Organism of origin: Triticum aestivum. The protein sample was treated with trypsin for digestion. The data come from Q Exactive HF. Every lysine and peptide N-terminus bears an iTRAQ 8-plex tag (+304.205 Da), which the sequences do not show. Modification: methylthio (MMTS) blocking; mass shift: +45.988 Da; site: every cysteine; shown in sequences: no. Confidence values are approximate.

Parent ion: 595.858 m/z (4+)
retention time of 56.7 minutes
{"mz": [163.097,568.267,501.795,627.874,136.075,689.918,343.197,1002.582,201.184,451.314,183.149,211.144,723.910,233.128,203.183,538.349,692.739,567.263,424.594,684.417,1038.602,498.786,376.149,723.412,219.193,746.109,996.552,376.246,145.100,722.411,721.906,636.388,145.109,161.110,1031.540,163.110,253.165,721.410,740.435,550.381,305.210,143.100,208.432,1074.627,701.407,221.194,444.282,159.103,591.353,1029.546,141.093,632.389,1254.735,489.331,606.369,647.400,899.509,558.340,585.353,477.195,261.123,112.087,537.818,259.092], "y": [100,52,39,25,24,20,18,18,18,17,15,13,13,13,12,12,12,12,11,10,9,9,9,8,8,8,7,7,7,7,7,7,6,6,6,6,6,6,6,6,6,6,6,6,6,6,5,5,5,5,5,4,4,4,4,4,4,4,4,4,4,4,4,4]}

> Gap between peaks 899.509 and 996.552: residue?
Difference 97.043, in line with proline (P) (residue mass 97.053).

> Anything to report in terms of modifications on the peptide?
No modification to report.

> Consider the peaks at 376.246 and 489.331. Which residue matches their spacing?
A gap of 113.085 fits leucine or isoleucine (L/I), residue mass 113.084.

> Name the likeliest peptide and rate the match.
ALRLEDLRIPPTYSK, 0.99

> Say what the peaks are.
- imm. R-NH3, 112.087
- imm. Y, 136.075
- cleaved tag, 305.210
- b1, 376.246
- b8+++, 424.594
- b5++, 444.282
- y1, 451.314
- b2, 489.331
- y6++, 498.786
- b6++, 501.795
- y2, 538.349
- b7++, 558.340
- p-H2O++++, 591.353
- b8-NH3++, 627.874
- b8++, 636.388
- b9-NH3++, 684.417
- y9++, 689.918
- y3, 701.407
- y5, 899.509
- y6, 996.552
- b6, 1002.582
- b8-NH3, 1254.735

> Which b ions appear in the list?
b1, b2, b5, b6, b7 and b8.

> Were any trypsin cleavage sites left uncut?
2, after R3 and R8.

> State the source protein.
Ribulose bisphosphate carboxylase large chain (rbcL, P11383), residues 132 to 146 (not unique: other genes encoding it, 16).

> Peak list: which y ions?
y1, y2, y3, y5, y6 and y9.